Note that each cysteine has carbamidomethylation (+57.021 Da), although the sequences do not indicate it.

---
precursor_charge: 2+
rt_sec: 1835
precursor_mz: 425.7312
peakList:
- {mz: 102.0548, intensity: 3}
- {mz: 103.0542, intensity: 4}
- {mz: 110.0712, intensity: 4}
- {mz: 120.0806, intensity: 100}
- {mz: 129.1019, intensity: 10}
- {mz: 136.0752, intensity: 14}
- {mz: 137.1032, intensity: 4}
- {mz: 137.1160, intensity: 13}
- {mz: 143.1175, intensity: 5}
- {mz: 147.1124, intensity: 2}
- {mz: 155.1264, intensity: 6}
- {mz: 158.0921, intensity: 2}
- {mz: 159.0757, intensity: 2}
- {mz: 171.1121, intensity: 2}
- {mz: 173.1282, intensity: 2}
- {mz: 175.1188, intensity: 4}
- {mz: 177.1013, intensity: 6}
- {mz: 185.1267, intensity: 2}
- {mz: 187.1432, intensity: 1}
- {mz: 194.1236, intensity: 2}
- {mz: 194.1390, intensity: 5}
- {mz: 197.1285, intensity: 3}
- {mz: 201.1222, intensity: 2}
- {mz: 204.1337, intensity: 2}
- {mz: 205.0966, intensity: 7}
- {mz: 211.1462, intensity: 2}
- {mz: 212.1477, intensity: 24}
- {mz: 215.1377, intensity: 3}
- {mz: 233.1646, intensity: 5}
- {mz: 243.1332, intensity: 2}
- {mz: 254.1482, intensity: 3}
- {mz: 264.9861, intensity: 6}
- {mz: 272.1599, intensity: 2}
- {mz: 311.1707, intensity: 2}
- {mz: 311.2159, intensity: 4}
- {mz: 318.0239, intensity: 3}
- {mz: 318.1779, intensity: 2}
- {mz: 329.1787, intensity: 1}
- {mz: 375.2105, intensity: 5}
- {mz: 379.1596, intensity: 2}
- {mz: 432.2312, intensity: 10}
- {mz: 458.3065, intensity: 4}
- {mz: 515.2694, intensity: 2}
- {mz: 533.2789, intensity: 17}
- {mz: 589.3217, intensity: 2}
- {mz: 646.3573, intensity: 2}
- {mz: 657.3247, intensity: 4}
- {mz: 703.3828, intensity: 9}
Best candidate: FGITGYGK(+8.01)
Reliability: secure, 99%
Modified residues: a heavy SILAC label on K8
Elemental formula: C34[13C]6H59N7[15N]2O11
Matched intensity: 76%
Cleavages seen: 7 of 7
Source protein: 40S small subunit processome assembly factor 1 (FSAF1, Q8NDD1)
Taxon: Homo sapiens
Order taken from the database: none
Ions assigned:
m/z 155.1264: y1
m/z 212.1477: y2
m/z 375.2105: y3
m/z 432.2312: y4
m/z 533.2789: y5
m/z 646.3573: y6
m/z 703.3828: y7
m/z 205.0966: b2
m/z 318.1779: b3
m/z 137.1160: y1-H2O
m/z 194.1390: y2-H2O
m/z 515.2694: y5-H2O
m/z 177.1013: a2
m/z 143.1175: GI-CO internal
m/z 159.0757: TG internal
m/z 171.1121: GI internal
m/z 187.1432: IT-CO internal
m/z 197.1285: IT-H2O internal
m/z 215.1377: IT internal
m/z 254.1482: GIT-H2O internal
m/z 272.1599: GIT internal
m/z 329.1787: GITG internal
m/z 379.1596: TGYG internal
m/z 120.0806: immonium F
m/z 136.0752: immonium Y

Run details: Organism of origin: Homo sapiens. Sample details: strain: HEK293T; material: nuclear extract pull-down; extract: mononucleosome pull-down, in-gel digest; bait: H2AK119ub1 mononucleosome and unmodified H2A mononucleosome mixed. Peptides were generated by digestion with trypsin. Instrument used: Q Exactive. Fragmentation used: HCD.